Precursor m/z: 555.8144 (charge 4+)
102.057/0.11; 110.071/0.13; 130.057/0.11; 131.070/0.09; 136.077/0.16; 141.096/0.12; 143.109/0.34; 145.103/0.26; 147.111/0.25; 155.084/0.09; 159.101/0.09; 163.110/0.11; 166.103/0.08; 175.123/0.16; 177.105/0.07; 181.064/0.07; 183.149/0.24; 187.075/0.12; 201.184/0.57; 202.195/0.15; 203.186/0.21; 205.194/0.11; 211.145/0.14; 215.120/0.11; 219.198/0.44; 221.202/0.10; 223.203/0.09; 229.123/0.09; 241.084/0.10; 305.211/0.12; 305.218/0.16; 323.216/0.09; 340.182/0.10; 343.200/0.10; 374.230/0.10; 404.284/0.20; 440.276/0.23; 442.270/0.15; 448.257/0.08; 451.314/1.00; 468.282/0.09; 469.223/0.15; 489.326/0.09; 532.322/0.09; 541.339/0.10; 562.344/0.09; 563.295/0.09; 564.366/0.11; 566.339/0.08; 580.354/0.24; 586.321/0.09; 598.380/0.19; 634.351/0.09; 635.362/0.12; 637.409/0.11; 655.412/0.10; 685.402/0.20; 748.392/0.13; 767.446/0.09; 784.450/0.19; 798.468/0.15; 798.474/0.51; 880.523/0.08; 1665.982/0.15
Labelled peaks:
* 451.314 = y1+ +K(itraq8)
* 598.380 = y2+ +F
* 655.412 = y3+ +G
* 784.450 = y4+ +E
* 442.270 = y5++ +V
* 586.321 = b3+ +(itraq8)-GHS
* 685.402 = b4+ +V
* 343.200 = b4++
* 798.474 = b5+ +L
* 110.071 = immonium H
* 305.211 = intact tag
Top candidate: (itraq8)-GHSVLPLEEAVEGFK(itraq8) - 99%
Mods: an iTRAQ 8-plex tag on the N-terminus and an iTRAQ 8-plex tag on K15; Elemental formula: C87[13C]14H162N24[15N]2O29; Cleavages seen: 8 of 14; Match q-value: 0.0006; Observed mass: 2219.228 Da; Stretches of unproven order: G1-S3, P6-A10

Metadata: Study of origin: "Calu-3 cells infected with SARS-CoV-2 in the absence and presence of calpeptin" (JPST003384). Sample origin: Homo sapiens. Sample details: strain: Calu-3; material: cells. Enzyme used for proteolysis: trypsin. Mass spectrometer: TripleTOF 5600.